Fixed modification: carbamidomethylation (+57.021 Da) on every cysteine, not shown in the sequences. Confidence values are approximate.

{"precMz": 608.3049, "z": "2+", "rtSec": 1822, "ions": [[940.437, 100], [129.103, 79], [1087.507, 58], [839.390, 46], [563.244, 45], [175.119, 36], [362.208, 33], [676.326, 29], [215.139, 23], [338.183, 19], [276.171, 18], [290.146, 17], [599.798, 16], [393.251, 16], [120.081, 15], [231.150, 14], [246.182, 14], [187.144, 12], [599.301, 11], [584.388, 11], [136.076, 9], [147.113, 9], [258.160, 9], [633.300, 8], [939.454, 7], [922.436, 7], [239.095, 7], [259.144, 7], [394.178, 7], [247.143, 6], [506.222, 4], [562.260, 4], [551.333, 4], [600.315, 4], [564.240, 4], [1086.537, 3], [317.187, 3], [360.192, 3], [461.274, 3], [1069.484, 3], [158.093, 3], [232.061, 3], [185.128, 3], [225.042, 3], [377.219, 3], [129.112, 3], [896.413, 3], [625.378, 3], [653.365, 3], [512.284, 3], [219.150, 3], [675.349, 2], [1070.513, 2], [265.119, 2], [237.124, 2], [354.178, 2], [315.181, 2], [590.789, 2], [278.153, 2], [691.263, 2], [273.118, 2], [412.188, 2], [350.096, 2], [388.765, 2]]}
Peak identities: [(175.119, "y1"), (290.146, "y2"), (506.222, "y4"), (563.244, "y5"), (676.326, "y6"), (839.390, "y7"), (940.437, "y8"), (1087.507, "y9"), (276.171, "b2"), (377.219, "b3"), (653.365, "b5"), (158.093, "y1-NH3"), (273.118, "y2-NH3"), (922.436, "y8-H2O"), (258.160, "b2-H2O"), (259.144, "b2-NH3"), (360.192, "b3-NH3"), (599.301, "precursor-H2O++"), (237.124, "int(TY-CO)"), (265.119, "int(TY)"), (394.178, "int(FTY-H2O)"), (412.188, "int(FTY)"), (120.081, "imm F"), (129.112, "imm R"), (136.076, "imm Y"), (599.798, "precursor-H2O++ 13C")]
Possible peptides:
1) KFTYLGSQ(+0.98)DR: secure, 99%
Mods: deamidation on Q8
Formula: C54H82N14O18
Error: +1.7 ppm
Matched intensity: 58%
Organism: Homo sapiens
Neutral mass: 1214.595 Da
Residues the ladder does not order: S7-Q8

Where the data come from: Taxonomy: Homo sapiens. Enzyme: trypsin. These are HCD spectra.